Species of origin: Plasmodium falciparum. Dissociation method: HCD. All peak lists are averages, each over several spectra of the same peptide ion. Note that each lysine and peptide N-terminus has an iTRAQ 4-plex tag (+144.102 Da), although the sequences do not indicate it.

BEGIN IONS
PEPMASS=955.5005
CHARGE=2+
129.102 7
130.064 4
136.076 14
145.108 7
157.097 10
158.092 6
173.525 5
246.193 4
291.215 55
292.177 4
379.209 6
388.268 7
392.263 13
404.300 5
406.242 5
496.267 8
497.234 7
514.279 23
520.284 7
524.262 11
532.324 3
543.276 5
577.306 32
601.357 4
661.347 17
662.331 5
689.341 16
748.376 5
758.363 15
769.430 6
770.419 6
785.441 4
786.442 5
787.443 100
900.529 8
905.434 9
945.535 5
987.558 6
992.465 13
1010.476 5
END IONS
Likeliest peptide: FSYFSFSIPIGNDK 0.99
Modifications: only the fixed ones
Molecular formula: C86[13C]6H132N18[15N]2O24
Calculated monoisotopic mass: 1908.9865 Da
Share of listed intensity explained: 78%
Explained peaks: 136.076 -> Imm-Y; 145.108 -> intact tag; 291.215 -> y1+; 292.177 -> b1+; 379.209 -> b2+; 406.242 -> y2+; 497.234 -> int PIGND; 514.279 -> a3+; 520.284 -> y3+; 524.262 -> b3-H2O+; 577.306 -> y4+; 661.347 -> a4+; 689.341 -> b4+; 758.363 -> b5-H2O+; 769.430 -> y6-H2O+; 770.419 -> y6-NH3+; 787.443 -> y6+; 900.529 -> y7+; 905.434 -> b6-H2O+; 987.558 -> y8+; 992.465 -> b7-H2O+; 1010.476 -> b7+